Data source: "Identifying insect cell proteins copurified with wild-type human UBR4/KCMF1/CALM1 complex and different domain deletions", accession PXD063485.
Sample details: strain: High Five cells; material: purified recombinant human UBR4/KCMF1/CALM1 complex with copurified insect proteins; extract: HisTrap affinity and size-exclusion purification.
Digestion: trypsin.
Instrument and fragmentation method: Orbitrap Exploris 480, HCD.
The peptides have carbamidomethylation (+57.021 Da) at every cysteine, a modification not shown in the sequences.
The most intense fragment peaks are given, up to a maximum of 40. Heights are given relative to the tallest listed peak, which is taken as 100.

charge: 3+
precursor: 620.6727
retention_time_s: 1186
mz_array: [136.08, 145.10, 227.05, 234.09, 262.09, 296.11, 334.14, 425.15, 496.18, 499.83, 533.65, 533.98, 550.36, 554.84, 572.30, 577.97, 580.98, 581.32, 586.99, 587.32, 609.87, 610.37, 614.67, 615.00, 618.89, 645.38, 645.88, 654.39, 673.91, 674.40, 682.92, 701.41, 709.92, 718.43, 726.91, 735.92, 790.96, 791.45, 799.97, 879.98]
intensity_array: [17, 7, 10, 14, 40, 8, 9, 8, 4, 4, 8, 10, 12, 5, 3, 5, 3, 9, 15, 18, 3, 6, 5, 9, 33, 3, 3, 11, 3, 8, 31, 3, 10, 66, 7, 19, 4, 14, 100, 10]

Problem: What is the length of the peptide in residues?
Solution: Length: 15 residues.

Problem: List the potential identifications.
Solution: TCYAQHTQVRAIRKK, 0.99

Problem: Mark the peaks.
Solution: 799.97 y13++ | 718.43 y12++ | 262.09 b2+ | 618.89 y10++ | 682.92 y11++ | 587.32 y14+++ 13C | 136.08 immonium Y | 586.99 y14+++ | 234.09 a2+ | 791.45 y13-NH3++ | 550.36 y9++ | 709.92 y12-NH3++ | 879.98 y14++ | 533.98 y13+++ 13C | 615.00 parent-NH3+++ | 533.65 y13+++ | 425.15 b3+ | 674.40 y11-NH3++ | 610.37 y10-NH3++ | 614.67 parent-H2O+++ | 790.96 y13-H2O++ | 496.18 b4+ | 499.83 y8++ | 673.91 y11-H2O++ | 609.87 y10-H2O++